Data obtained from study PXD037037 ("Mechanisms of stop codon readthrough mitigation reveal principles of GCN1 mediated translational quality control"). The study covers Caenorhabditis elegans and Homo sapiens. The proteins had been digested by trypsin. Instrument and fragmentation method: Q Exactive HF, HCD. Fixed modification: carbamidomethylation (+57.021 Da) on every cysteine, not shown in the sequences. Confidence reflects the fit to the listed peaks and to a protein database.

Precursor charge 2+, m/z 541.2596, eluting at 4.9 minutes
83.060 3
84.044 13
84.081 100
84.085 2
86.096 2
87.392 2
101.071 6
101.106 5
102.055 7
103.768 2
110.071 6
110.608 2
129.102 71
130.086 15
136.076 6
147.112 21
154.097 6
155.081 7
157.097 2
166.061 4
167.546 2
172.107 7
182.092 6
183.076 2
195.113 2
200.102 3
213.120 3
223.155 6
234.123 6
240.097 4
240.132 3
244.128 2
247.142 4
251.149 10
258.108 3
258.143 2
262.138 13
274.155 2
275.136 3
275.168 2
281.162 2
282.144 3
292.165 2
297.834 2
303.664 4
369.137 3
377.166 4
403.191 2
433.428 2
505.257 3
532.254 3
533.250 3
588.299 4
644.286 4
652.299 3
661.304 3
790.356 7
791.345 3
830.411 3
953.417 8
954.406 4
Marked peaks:
ion	m/z
imm E-H2O	84.044
imm K-NH3	84.081
imm Q	101.071
a1	101.106
imm E	102.055
y1-H2O	129.102
y1-NH3	130.086
imm Y	136.076
y1	147.112
y2-H2O	258.143
b2-H2O	274.155
b4^2	275.136
b2	292.165
b3-H2O	403.191
p-H2O^2	532.254
y4	533.250
y5-NH3	644.286
y6	790.356
y7	953.417
Proposed peptide: KYEQEQEK (99%)
Mods: none | Chemical formula: C46H72N12O18 | Intensity explained: 64% | Cleavages seen: 4 of 7 | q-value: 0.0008 | Neutral mass: 1080.505 Da | Order not shown by the fragments: E3-Q4, E5-E7